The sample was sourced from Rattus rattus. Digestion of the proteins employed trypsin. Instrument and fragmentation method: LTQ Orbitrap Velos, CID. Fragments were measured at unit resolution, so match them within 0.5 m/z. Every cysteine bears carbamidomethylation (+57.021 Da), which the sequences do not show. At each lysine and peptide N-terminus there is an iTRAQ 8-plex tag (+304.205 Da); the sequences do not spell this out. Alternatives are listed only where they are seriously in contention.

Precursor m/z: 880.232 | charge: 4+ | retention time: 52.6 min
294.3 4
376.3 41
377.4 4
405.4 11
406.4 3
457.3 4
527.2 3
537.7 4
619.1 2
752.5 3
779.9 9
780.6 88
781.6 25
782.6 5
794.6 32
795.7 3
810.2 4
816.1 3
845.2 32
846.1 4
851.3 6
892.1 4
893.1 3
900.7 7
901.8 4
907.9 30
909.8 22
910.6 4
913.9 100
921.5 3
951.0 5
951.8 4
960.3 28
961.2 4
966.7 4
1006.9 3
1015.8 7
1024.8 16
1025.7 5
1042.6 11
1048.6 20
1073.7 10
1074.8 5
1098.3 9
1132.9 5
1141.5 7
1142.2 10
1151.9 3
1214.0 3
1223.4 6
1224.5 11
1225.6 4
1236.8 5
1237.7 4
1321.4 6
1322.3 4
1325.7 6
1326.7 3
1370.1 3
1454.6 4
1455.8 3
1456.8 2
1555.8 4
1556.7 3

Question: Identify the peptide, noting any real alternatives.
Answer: APPPLPPVYSM[+15.9949]ETETPTAEDIQLLKR [near certain, 99%]

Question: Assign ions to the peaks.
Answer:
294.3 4 none
376.3 41 b1
377.4 4 b1 13C
405.4 11 none
406.4 3 none
457.3 4 none
527.2 3 none
537.7 4 none
619.1 2 none
752.5 3 none
779.9 9 none
780.6 88 b5
781.6 25 b5 13C
782.6 5 none
794.6 32 y11++
795.7 3 none
810.2 4 none
816.1 3 none
845.2 32 y12++
846.1 4 none
851.3 6 b13++
892.1 4 none
893.1 3 none
900.7 7 none
901.8 4 none
907.9 30 y21-H2O+++ or y21-NH3+++
909.8 22 y13++
910.6 4 none
913.9 100 y21+++
921.5 3 none
951.0 5 none
951.8 4 none
960.3 28 y14++
961.2 4 none
966.7 4 none
1006.9 3 none
1015.8 7 none
1024.8 16 y15++
1025.7 5 none
1042.6 11 y25-H2O+++ or y25-NH3+++
1048.6 20 y25+++
1073.7 10 b8
1074.8 5 none
1098.3 9 y16++
1132.9 5 none
1141.5 7 none
1142.2 10 none
1151.9 3 none
1214.0 3 none
1223.4 6 y18++
1224.5 11 none
1225.6 4 none
1236.8 5 b9
1237.7 4 b9 13C
1321.4 6 y20++
1322.3 4 none
1325.7 6 none
1326.7 3 none
1370.1 3 y21++
1454.6 4 none
1455.8 3 none
1456.8 2 none
1555.8 4 none
1556.7 3 none

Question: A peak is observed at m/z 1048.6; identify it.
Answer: The peak at m/z 1048.6 is y25+++: the last 25 residues (PPPLPPVYSMETETPTAEDIQLLKR), charge 3+.

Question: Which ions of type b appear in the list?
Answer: b1, b5, b8, b9 and b13.

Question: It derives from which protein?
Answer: Serine/threonine-protein phosphatase 2A 56 kDa regulatory subunit (Ppp2r5d, A0A8I6A6K6, Rattus norvegicus), residues 593 to 618.

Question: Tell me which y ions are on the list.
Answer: y11, y12, y13, y14, y15, y16, y18, y20, y21 and y25.